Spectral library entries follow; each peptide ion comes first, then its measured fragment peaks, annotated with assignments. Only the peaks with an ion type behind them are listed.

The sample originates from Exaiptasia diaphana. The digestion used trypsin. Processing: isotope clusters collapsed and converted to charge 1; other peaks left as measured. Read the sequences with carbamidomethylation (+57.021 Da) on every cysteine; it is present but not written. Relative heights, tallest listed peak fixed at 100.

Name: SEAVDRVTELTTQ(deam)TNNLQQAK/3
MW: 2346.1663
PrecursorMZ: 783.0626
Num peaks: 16
189.09 13 a2
217.08 37 b2
218.15 12 y2
346.21 14 y3
474.27 19 y4
573.79 12 y10 2+
642.83 12 b12-H2O 2+
701.39 16 y6
815.43 16 y7
916.49 88 y8
987.47 100 b9
1045.52 18 y9
1100.56 77 b10
1128.56 16 y10-H2O
1146.57 59 y10
1201.61 39 b11
Confidence: confident